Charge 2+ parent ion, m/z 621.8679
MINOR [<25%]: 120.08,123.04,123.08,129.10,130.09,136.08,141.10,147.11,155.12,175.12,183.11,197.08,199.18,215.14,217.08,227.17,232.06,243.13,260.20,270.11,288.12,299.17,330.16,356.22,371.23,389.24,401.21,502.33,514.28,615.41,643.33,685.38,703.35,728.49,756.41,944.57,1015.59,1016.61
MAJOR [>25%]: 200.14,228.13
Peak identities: 147.11 [y1] | 260.20 [y2] | 389.24 [y3] | 502.33 [y4] | 615.41 [y5] | 728.49 [y6] | 944.57 [y8] | 1015.59 [y9] | 228.13 [b2] | 299.17 [b3] | 129.10 [y1-H2O] | 130.09 [y1-NH3] | 371.23 [y3-H2O] | 200.14 [a2] | 199.18 [internal-II-CO] | 215.14 [internal-EI-CO] | 217.08 [internal-SE] | 227.17 [internal-II] | 243.13 [internal-EI] | 270.11 [internal-ASE-H2O] | 288.12 [internal-ASE] | 330.16 [internal-SEI] | 356.22 [internal-EII] | 401.21 [internal-IASE]
Likeliest peptide: NIASEIILEIK - very high
PTMs: none | Precursor error: -1.5 ppm | Explained intensity: 70% | Backbone bonds with an ion: 8 of 10 | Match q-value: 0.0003 | Taxon: Rattus norvegicus | Neutral mass: 1241.721 Da

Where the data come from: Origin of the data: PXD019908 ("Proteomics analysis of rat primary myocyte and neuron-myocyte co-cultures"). Source species: Rattus norvegicus. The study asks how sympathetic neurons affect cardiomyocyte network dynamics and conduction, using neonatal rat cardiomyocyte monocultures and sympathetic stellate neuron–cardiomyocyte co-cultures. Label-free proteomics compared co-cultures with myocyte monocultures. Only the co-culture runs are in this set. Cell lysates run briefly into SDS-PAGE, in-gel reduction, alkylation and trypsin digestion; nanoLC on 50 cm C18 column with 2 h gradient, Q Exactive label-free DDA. Sample conditions: material: neonatal cardiomyocyte and sympathetic neuron co-culture cells; treatment: co-culture with sympathetic stellate neurons. Enzyme used for proteolysis: trypsin. Analysis was carried out on Q Exactive.